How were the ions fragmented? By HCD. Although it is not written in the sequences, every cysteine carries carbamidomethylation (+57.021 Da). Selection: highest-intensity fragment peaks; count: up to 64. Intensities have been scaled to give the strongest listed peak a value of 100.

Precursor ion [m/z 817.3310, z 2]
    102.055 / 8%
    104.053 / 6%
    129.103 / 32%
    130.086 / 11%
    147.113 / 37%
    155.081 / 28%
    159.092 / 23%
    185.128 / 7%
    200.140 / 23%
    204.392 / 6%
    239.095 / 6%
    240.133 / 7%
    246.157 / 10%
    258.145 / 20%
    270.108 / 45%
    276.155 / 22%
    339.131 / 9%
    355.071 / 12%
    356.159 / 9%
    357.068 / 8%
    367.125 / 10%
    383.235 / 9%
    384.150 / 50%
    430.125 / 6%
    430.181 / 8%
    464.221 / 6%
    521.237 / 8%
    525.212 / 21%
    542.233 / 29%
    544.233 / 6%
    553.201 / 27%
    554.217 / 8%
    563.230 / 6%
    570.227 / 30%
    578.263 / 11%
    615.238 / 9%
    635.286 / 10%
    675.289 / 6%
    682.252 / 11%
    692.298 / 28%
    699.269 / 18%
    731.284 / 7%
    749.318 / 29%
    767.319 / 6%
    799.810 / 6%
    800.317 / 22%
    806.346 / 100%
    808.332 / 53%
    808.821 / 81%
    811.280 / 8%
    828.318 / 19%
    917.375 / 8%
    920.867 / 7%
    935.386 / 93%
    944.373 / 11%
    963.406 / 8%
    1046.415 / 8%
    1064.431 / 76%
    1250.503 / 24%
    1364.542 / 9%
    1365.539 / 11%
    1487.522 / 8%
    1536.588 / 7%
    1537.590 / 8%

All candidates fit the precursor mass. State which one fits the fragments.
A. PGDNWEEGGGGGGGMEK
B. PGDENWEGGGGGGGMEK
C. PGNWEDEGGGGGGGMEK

Best fit: A

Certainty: 0.99
Ions assigned: y1 147.113, y2 276.155, y4 464.221, y5 521.237, y6 578.263, y7 635.286, y8 692.298, y9 749.318, y10 806.346, y11 935.386, y12 1064.431, y13 1250.503, y14 1364.542, y16 1536.588, b2 155.081, b3 270.108, b4 384.150, b5 570.227, b6 699.269, b7 828.318, b16 1487.522, y1-H2O 129.103, y1-NH3 130.086, y2-H2O 258.145, y8-NH3 675.289, y11-H2O 917.375, y12-H2O 1046.415, y15-H2O++ 731.284, b4-NH3 367.125, b5-NH3 553.201, b6-NH3 682.252, b7-NH3 811.280, a5 542.233, a7 800.317, precursor-H2O++ 808.332, precursor-NH3++ 808.821, imm. E 102.055, imm. M 104.053, imm. W 159.092, y14 isotope 1365.539, y16 isotope 1537.590